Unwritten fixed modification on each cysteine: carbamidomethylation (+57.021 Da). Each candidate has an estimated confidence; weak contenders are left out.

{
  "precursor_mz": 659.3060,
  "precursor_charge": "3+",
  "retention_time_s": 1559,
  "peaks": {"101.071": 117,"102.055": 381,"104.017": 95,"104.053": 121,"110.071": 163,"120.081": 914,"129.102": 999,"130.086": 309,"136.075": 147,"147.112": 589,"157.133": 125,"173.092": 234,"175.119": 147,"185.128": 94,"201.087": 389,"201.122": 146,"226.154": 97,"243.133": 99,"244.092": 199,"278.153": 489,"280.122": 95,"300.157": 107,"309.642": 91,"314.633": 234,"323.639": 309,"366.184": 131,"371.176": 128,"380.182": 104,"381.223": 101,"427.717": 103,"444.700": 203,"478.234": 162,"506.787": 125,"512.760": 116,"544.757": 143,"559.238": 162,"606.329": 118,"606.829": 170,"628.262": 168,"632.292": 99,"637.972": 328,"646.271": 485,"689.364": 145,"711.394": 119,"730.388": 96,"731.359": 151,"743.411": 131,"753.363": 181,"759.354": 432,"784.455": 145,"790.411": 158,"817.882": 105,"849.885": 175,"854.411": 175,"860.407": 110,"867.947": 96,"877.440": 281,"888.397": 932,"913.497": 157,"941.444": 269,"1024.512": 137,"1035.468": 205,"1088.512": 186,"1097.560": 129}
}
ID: CRNQSLEFSTM(ox)KAEMK
Confidence: 99%
Mods: oxidation on M11
Precursor mass error: +0.0 ppm
Matched intensity: 79%
Cleavages seen: 11 of 15
Measured neutral mass: 1974.896 Da
Stretches of unproven order: C1-Q4, A13-E14
Assigned peaks:
101.071: imm Q
102.055: imm E
104.053: imm M
120.081: imm F
129.102: y1-H2O
130.086: y1-NH3
147.112: y1
173.092: AE-CO internal
201.087: AE internal
201.122: SL internal
243.133: LE internal
278.153: y2
280.122: b4++
314.633: b5-H2O++
323.639: b5++
371.176: b6-H2O++
380.182: b6++
444.700: b7++
478.234: y4
512.760: y9-CH4SO++
544.757: y9++
559.238: b4
606.329: y5
628.262: b5-H2O
637.972: p-CH4SO+++
646.271: b5
689.364: y6-CH4SO
731.359: a6
753.363: y6
759.354: b6
790.411: y7-CH4SO
849.885: b14++
854.411: y7
860.407: a7
877.440: y8-CH4SO
888.397: b7
941.444: y8
1024.512: y9-CH4SO
1035.468: b8
1088.512: y9

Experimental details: Species sampled: Homo sapiens. Recorded for this sample: material: ejaculated spermatozoa. Proteins were cut into peptides with trypsin. Fragmented by HCD.